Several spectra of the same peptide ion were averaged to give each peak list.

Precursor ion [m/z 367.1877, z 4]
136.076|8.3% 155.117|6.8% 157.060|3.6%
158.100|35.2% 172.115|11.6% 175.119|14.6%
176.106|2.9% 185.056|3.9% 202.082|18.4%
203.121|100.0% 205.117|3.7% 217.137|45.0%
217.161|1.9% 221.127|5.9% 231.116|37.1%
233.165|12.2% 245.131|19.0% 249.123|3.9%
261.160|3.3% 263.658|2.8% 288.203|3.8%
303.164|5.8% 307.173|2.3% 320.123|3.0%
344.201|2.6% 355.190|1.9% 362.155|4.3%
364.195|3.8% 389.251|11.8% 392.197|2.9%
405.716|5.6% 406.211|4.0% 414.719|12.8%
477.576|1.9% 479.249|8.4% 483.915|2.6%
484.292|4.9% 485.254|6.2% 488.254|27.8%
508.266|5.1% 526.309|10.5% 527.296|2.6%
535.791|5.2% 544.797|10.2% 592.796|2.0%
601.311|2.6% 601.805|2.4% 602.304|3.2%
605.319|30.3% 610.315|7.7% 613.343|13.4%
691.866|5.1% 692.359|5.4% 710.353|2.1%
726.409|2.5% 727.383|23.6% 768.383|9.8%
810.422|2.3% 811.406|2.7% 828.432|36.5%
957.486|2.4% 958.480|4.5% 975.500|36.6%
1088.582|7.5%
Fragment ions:
  175.12 y1
  176.11 y4+++
  202.08 int(NS)
  203.12 a2
  205.12 y5+++
  221.13 int(FT-CO)
  231.12 b2
  233.17 int(LF-CO)
  249.12 int(FT)
  261.16 int(LF)
  263.66 y4++
  288.20 y2
  307.17 y5++
  355.19 y6-H2O++
  364.20 y6++
  389.25 y3
  405.72 y7-H2O++
  406.21 y7-NH3++
  414.72 y7++
  479.25 y8-H2O++
  488.25 y8++
  526.31 y4
  535.79 y9-H2O++
  544.80 y9++
  613.34 y5
  710.35 y6-NH3
  727.38 y6
  810.42 y7-H2O
  811.41 y7-NH3
  828.43 y7
  957.49 y8-H2O
  958.48 y8-NH3
  975.50 y8
  1088.58 y9
Match: MVM[Oxidation]LFTNSHTIR
Probability correct: 55%
Alternative assignments: M[Oxidation]VMLFTNSHTIR [40%]
Protein: Lysine--tRNA ligase (lysS, P0A8N3); Taxon: Escherichia coli

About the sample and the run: Organism: Escherichia coli. The technique used to fragment the peptides was HCD.